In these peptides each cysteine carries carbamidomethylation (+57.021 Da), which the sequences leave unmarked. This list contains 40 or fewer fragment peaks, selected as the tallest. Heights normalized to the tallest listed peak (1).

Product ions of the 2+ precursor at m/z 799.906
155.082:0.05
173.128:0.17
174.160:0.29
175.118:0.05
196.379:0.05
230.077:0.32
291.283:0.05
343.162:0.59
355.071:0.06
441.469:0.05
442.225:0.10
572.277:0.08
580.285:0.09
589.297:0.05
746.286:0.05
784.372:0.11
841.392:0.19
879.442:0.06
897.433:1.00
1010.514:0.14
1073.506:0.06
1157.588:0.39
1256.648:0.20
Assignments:
897.433	y9
1010.514	y10 +L
1157.588	y11 +F
1256.648	y12 +V
230.077	b2 +ND
343.162	b3 +I
442.225	b4 +V
589.297	b5 +F
572.277	b5-NH3
Proposed peptide: NDIVFLPYSSGTTGK
Reliability: fairly high
Modifications: none
Molecular formula: C72H111N17O24
Intensity explained: 68%
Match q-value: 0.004
From protein: Acyl-CoA synthetase 7 (acs-7, Q17577)
Protein's organism: Caenorhabditis elegans
Measured neutral mass: 1597.797 Da
Order not shown by the fragments: N1-D2, P7-K15

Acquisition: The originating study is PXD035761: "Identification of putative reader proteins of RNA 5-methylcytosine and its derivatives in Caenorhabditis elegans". This one is from Caenorhabditis elegans. RNA pulldown study to find proteins that read 5-methylcytosine (m5C) and its oxidised derivatives (hm5C, hm5Cm, f5C) in C. elegans. Biotinylated RNA baits carrying modified cytosines in single-strand, double-strand and loop contexts were incubated with whole-worm lysates from gravid adults, with beads-only and unmodified-C baits as controls, in biological triplicate. Experimental condition: material: whole worm lysate, RNA bait pulldown; time: gravid adult; medium: NGM plates with E. coli HB101. Protease for the digest: trypsin. The mass spectrometer was Q Exactive. Multiply charged fragments may be listed at their singly charged m/z, since the data were charge-deconvoluted.